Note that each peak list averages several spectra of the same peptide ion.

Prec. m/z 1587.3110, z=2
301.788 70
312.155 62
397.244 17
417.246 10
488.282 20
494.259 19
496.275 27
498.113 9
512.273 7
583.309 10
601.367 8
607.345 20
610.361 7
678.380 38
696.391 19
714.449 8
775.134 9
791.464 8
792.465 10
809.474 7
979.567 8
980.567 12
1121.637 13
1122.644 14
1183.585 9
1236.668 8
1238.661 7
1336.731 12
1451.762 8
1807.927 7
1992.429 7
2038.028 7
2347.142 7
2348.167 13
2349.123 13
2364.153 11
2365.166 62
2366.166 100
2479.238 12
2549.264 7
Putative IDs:
* SLPVDIALPC(cam)ATQN(deam)ELDVDAAHQLIANGVK (90%)
Elemental formula: C137H225N37O47S | Explained intensity: 71% | From protein: NADP-specific glutamate dehydrogenase (gdhA, P00370) | Protein's organism: Escherichia coli | Order not fixed by the main ion series: S1-V4, P9-Q13, N14-V18, H22-Q23, N27-K30
Assigned peaks: internal-PVD 312.155 | b4 397.244 | y4 417.246 | y5 488.282 | b5-H2O 494.259 | internal-PVDIA 496.275 | b5 512.273 | y6 601.367 | b6-H2O 607.345 | b7-H2O 678.380 | b7 696.391 | y7 714.449 | b8-H2O 791.464 | b8 809.474 | y9 979.567 | y11 1121.637 | y11 isotope 1122.644 | y12 1236.668 | y17 1807.927 | y22-H2O 2347.142 | y22-H2O isotope 2348.167 | y22 2365.166 | y22 isotope 2366.166 | y24 2549.264

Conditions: organism=Escherichia coli. Ion dissociation was performed by HCD.